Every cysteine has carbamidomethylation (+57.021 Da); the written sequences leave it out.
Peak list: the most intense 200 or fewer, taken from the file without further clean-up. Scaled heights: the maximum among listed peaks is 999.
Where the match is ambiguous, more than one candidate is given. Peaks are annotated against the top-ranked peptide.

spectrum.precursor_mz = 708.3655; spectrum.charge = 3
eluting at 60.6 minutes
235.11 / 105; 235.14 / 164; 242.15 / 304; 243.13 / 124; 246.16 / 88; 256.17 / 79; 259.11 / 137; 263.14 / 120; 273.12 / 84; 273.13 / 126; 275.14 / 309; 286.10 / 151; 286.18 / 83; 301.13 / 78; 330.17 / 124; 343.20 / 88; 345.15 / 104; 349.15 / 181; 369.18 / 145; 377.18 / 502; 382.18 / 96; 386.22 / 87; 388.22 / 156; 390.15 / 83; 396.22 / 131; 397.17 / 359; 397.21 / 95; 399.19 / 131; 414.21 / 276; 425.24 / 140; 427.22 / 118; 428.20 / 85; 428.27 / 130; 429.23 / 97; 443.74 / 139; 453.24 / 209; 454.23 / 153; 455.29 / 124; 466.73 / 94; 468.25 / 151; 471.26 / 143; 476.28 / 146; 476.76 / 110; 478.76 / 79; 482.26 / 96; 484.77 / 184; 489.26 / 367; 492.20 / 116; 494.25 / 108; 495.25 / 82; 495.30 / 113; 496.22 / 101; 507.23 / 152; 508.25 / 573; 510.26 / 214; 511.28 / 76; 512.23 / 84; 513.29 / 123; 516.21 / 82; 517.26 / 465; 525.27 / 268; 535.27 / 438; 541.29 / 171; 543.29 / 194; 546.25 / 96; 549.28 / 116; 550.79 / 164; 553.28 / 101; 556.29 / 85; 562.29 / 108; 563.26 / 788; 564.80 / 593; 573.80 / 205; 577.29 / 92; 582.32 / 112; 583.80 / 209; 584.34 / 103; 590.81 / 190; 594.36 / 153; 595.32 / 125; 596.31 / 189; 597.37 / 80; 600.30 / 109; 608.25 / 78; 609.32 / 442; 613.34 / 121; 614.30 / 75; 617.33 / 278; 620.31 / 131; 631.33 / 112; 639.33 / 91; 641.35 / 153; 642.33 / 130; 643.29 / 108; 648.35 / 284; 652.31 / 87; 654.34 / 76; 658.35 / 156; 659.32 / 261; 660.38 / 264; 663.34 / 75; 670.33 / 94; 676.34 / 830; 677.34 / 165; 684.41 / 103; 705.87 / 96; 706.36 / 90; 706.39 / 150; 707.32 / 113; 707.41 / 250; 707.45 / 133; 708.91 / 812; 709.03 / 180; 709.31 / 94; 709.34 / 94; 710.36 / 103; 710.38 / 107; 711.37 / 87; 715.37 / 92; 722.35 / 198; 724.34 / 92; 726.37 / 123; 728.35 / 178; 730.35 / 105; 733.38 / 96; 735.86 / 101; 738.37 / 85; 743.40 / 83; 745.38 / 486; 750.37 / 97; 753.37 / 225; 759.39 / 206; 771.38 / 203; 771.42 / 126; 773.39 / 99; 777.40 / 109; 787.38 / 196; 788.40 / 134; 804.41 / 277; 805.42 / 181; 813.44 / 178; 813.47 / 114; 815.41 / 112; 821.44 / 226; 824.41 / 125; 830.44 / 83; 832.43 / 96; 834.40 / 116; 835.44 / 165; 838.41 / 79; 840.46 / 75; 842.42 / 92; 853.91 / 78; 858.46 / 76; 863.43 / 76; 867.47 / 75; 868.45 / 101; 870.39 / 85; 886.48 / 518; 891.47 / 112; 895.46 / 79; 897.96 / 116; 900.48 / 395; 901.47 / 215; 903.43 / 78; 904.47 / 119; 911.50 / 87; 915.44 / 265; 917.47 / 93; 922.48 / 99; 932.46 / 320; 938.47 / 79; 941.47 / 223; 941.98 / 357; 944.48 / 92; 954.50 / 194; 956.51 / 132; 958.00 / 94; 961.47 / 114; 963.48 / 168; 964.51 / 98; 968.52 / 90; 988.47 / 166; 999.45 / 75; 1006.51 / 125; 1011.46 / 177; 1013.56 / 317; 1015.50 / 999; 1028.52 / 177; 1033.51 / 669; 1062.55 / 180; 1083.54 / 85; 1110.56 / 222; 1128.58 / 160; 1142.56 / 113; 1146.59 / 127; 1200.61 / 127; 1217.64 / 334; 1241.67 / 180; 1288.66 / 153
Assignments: 242.15 (b2); 684.41 (y6); 813.44 (y7); 815.41 (y14-H2O++); 897.96 (y15++); 900.48 (y8); 901.47 (y8 isotope); 932.46 (b16++); 941.47 (y16++); 941.98 (y16++ isotope); 1011.46 (b8); 1013.56 (y9); 1241.67 (y11)
Top candidate: IQSFFMQEVISETHSVLK, probability 0.90
PTMs: none
Precursor error: -1.0 ppm
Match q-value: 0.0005
Observed mass: 2122.075 Da
Stretches of unproven order: I1-Q2, F4-Q7, T13-V16, L17-K18

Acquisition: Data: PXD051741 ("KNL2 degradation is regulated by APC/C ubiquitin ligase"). The specimen is from Arabidopsis thaliana. Sample conditions: extract: IgG bead affinity purification, in-gel tryptic digest. Proteolysis: trypsin. Measured on maXis.